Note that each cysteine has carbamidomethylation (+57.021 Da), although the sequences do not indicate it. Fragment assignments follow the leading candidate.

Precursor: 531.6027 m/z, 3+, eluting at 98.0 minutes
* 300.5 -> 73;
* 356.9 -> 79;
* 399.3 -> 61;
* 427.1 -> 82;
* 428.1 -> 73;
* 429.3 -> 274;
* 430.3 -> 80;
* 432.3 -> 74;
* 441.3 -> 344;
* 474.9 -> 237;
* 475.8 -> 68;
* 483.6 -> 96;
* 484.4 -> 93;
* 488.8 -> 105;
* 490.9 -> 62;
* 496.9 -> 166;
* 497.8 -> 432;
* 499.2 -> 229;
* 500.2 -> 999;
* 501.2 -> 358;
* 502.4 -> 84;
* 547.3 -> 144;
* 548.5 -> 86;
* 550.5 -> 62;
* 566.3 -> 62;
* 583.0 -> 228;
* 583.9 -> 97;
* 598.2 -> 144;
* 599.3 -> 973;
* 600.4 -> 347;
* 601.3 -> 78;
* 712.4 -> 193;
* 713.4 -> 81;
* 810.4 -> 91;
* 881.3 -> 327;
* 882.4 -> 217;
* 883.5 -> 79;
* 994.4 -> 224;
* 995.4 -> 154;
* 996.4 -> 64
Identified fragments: 356.9 [y6²⁺]; 429.3 [y3]; 430.3 [y3+i]; 432.3 [b7-H2O²⁺]; 441.3 [b7²⁺]; 488.8 [b8-H2O²⁺]; 497.8 [b8²⁺]; 500.2 [y4]; 501.2 [y4+i]; 547.3 [b9²⁺]; 566.3 [b4]; 583.0 [b10²⁺]; 599.3 [y5]; 600.4 [y5+i]; 712.4 [y6]; 713.4 [y6+i]; 810.4 [b6]; 881.3 [b7]; 882.4 [b7+i]; 994.4 [b8]; 995.4 [b8+i]
Best match: LHEWEDALVAYDK[+4.0251], 99%
Modifications: a SILAC label on K13 | Mass error: +2.7 ppm | Bonds covered: 6 of 12 | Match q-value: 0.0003 | Source protein: Serine/threonine-protein kinase mTOR (MTOR, P42345) | Taxon: Homo sapiens | Neutral mass: 1591.786 Da

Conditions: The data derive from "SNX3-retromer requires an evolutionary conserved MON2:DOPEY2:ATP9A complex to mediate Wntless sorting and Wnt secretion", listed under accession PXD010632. This one is from Homo sapiens. Experimental condition: strain: RPE-1; material: cell lysate; extract: GFP nanotrap immunoprecipitation; silac channels: GFP (light), GFP-SNX3 (medium), GFP-SNX12 (heavy). The sample was digested using trypsin. These are CID spectra acquired on LTQ Orbitrap Velos. Fragment m/z values are accurate only to about 0.5.